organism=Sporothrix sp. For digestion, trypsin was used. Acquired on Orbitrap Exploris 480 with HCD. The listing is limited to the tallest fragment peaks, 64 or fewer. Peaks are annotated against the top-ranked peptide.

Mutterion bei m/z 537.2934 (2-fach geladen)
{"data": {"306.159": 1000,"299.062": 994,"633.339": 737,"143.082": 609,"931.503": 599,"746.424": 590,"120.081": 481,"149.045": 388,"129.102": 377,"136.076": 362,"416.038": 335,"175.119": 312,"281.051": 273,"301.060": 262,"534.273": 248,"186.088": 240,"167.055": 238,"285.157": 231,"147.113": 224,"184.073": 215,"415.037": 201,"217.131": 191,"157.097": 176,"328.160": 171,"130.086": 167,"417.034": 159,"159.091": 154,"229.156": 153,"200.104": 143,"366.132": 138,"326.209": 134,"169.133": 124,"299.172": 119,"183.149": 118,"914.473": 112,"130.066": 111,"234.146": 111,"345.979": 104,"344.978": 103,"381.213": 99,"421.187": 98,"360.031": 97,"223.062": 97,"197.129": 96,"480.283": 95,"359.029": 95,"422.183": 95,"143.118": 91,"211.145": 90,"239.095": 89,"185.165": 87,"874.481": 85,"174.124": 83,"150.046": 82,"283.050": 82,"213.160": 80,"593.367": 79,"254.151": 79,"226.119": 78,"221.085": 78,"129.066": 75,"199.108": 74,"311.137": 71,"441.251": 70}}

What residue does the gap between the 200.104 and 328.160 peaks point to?
The residue matching the gap of 128.056 is glutamine (Q), residue mass 128.059.

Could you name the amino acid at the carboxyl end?
The residue is arginine (R).

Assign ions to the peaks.
175.119 (y1 +R), 306.159 (y2 +M), 421.187 (y3 +D), 534.273 (y4 +L), 633.339 (y5 +V), 746.424 (y6 +I), 874.481 (y7 +Q), 931.503 (y8 +G), 143.082 (b1 +[Carbamyl]-V), 200.104 (b2 +G), 328.160 (b3 +Q), 914.473 (y8-NH3), 311.137 (b3-NH3), 299.172 (internal GQI)

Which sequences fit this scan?
[Carbamyl]-VGQIVLDMR
Match confidence: 85%
Not ruled out: n/a

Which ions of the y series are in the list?
y1, y2, y3, y4, y5, y6, y7 and y8.

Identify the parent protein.
Elongation factor 2 (EFT2, A0ABP0AJT9, Sporothrix eucalyptigena), residues 838 to 846 (other genes whose proteins hold it: 1).

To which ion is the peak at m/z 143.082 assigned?
Ion: b1. m/z: 143.082. Corresponds to the first residue (V), charge 1+.

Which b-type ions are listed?
b1, b2 and b3.